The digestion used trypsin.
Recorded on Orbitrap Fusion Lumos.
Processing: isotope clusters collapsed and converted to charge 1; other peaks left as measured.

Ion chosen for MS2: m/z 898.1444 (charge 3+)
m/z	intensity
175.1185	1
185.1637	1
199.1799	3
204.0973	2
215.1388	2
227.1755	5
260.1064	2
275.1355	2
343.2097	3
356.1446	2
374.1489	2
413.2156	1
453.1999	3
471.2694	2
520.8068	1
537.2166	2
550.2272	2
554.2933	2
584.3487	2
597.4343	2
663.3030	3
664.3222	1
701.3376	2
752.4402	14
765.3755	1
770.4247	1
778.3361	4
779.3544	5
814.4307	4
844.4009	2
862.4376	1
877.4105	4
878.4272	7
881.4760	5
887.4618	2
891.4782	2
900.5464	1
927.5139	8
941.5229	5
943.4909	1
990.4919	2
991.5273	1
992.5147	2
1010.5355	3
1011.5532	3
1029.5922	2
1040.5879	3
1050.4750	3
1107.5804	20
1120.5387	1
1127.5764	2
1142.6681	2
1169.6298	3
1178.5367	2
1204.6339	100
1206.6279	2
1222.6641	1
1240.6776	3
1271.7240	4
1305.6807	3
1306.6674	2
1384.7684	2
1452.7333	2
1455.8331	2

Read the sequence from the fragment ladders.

Precursor: m/z 898.1444; charge: 3+; neutral mass: 2691.411 Da.

Starting from water plus a proton (19.018), the y series reads from the C-terminus:
y1 175.1185: +156.1007 = R
y3 343.2097: +168.0912 = a gap consistent with A + P
y4 471.2694: +128.0597 = Q
y5 584.3487: +113.0793 = L/I
y7 752.4402: +168.0915 = a gap consistent with A + P
y8 881.4760: +129.0358 = E
y9 1010.5355: +129.0595 = E
y10 1107.5804: +97.0449 = P
y11 1204.6339: +97.0535 = P
y12 1305.6807: +101.0468 = T
y13 1452.7333: +147.0526 = F
Mass difference, last y ion to MH+: 1239.69 = unidentified residues

The b-ion series, read from the N-terminus, with a start of 1.007 (one proton):
b2 227.1755: +226.1682 = a mass that would fit L/I + L/I
b? 814.4307: +587.2552 = unidentified residues
b? 927.5139: +113.0832 = L/I
b? 1040.5879: +113.0740 = L/I
b? 1169.6298: +129.0419 = E
b? 1240.6776: +71.0478 = A

From these steps alone: <226.1682><587.2552>LLEAFTPPEE<168.0915>LQ<168.0912>R. I and L are not distinguished.

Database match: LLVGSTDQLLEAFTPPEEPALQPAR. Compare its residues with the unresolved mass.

226.1682 = LL (calculated 226.168)
587.2552 = VGSTDQ (calculated 587.255)
168.0915 = PA (calculated 168.090)
168.0912 = PA (calculated 168.090)
The peptide's calculated mass is 2691.412 Da.

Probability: 99%
Explained peaks: y1+ = 175.12; a2+ = 199.18; b2+ = 227.18; y3+ = 343.21; int PEE = 356.14; int PPEE = 453.20; y4+ = 471.27; y10++ = 554.29; y5+ = 584.35; y7+ = 752.44; b8+ = 814.43; y8+ = 881.48; b9+ = 927.51; y9-H2O+ = 992.51; y9+ = 1010.54; b10+ = 1040.59; y10+ = 1107.58; b11+ = 1169.63; y11+ = 1204.63; b12-H2O+ = 1222.66; b12+ = 1240.68; y12+ = 1305.68; y13+ = 1452.73